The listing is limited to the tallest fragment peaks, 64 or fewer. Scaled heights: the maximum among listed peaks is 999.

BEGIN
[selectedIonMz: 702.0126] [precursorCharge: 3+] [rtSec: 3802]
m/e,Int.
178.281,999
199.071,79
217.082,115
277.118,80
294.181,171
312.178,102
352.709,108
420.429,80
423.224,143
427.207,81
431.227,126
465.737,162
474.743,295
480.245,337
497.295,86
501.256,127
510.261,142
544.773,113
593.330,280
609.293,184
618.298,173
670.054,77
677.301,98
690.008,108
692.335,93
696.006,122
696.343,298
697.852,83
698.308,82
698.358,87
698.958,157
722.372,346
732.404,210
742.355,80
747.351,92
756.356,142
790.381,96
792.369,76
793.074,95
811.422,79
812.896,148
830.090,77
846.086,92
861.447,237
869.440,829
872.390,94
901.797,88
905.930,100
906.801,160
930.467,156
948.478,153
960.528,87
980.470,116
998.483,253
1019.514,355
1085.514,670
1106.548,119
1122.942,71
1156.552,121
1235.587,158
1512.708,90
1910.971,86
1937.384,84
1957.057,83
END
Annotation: 294.181 y2 +FK, 423.224 y3 +E, 480.245 y4 +G, 593.330 y5 +L, 722.372 y6 +E, 869.440 y7 +F, 998.483 y8 +E, 1085.514 y9 +S, 1156.552 y10 +A, 732.404 b6, 861.447 b7 +E, 431.227 b7^2, 948.478 b8 +S, 474.743 b8^2, 1019.514 b9 +A, 510.261 b9^2, 1106.548 b10 +S, 1235.587 b11 +E, 618.298 b11^2, 756.356 b13^2 +FE, 812.896 b14^2 +L, 905.930 b16^2 +GE, 980.470 y8-H2O, 930.467 b8-H2O, 465.737 b8-H2O^2, 501.256 b9-H2O^2, 544.773 b10-H2O^2, 609.293 b11-H2O^2, 747.351 b13-H2O^2, 696.006 prec-H2O^3, 696.343 prec-NH3^3, 199.071 int DT-H2O, 217.082 int DT, 277.118 int FE
Leading candidate: VIRDTFESASEFELGEFK - high
Modifications: none; Theoretical neutral mass: 2103.0161 Da; Precursor error: -0.0 ppm; Explained intensity: 66%; Cleavages seen: 11 of 17; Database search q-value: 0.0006; Order not fixed by the main ion series: V1-F6, F17-K18

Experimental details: The sample comes from Bacillus subtilis subsp. subtilis str. 168. In-cell crosslinking mass spectrometry with the cleavable crosslinker DSSO was used to map protein-protein interactions in Bacillus subtilis. For this dataset the soluble proteome of crosslinked cells was separated by protein size exclusion chromatography into pools, each digested, with crosslinked peptides enriched and fractionated by cation exchange and peptide size exclusion chromatography before LC-MS; results were used to validate AlphaFold-Multimer models. Recorded for this sample: strain: 168; material: cells, soluble proteome; treatment: in-cell crosslinking with DSSO; extract: crosslinked peptides enriched by cation exchange and size exclusion chromatography. Cleavage enzyme: trypsin. Instrument = Orbitrap Fusion Lumos.